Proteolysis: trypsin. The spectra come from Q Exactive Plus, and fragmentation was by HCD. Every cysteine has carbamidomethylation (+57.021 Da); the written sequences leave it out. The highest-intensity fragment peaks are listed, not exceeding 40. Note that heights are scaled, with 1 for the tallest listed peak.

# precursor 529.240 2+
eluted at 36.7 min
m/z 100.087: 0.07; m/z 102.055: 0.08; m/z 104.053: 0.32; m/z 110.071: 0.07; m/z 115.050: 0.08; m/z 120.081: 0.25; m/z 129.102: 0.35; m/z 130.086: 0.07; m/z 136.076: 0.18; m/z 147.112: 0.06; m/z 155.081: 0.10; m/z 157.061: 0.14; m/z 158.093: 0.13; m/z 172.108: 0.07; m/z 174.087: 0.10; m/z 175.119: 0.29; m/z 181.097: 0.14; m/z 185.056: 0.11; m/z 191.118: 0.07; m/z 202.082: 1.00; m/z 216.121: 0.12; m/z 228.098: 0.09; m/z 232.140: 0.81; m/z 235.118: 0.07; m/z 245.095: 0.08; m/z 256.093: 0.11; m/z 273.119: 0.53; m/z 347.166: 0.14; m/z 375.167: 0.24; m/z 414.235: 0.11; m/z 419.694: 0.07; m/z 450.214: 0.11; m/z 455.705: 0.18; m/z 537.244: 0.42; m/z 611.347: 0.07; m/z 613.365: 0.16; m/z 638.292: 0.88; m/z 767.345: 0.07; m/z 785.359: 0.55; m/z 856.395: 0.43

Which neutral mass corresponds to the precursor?
M = (m/z − 1.00728) × 2 = 1056.465 Da.

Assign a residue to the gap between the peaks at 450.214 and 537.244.
Here the gap is 87.030, a match for serine (S) with its residue mass of 87.032.

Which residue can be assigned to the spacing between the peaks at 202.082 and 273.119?
The two peaks differ by 71.037; this matches alanine (A), residue mass 71.037.

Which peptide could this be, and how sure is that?
SNAFTSSMGR [very high, 99%]

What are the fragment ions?
m/z 175.12: y1
m/z 232.14: y2
m/z 450.21: y4
m/z 537.24: y5
m/z 638.29: y6
m/z 785.36: y7
m/z 856.40: y8
m/z 202.08: b2
m/z 273.12: b3
m/z 158.09: y1-NH3
m/z 767.35: y7-H2O
m/z 419.69: y8-H2O 2+
m/z 185.06: b2-NH3
m/z 256.09: b3-NH3
m/z 174.09: a2
m/z 104.05: imm(M)
m/z 120.08: imm(F)

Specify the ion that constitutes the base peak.
m/z 202.082 is b2: the first 2 residues (SN), charge 1+.

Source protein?
Exportin-4 (AXG93_1433s1180, A0A176W902), residues 257 to 266; it is shared, with other genes numbering 1.

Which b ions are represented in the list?
b2 and b3.